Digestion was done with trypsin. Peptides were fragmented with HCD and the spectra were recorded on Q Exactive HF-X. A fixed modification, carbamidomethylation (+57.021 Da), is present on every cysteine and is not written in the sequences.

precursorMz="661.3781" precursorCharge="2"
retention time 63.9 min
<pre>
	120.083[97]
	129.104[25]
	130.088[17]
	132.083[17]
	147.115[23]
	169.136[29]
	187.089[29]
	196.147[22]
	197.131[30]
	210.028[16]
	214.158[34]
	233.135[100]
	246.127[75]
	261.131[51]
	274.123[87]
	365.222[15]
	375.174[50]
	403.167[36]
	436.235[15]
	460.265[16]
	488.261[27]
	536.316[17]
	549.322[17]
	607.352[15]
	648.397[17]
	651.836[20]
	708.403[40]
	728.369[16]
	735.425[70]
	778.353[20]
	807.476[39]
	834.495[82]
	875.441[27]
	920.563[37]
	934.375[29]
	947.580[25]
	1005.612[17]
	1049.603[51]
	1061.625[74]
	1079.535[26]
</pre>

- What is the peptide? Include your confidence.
  M[Oxidation]INIVSVLFNR (99%)

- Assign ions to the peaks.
  436.235 -> y3; 549.322 -> y4; 648.397 -> y5; 735.425 -> y6; 834.495 -> y7; 947.580 -> y8; 1061.625 -> y9; 261.131 -> b2; 375.174 -> b3; 488.261 -> b4; 197.131 -> b2-CH4SO; 233.135 -> a2; 460.265 -> a4; 120.083 -> imm. F
Probably co-isolated: SWELVTAFLEK (2+, m/z 661.86): 147.115 -> y1; 274.123 -> b2; 403.167 -> b3; 536.316 -> y4; 607.352 -> y5; 708.403 -> y6; 807.476 -> y7; 920.563 -> y8; 1049.603 -> y9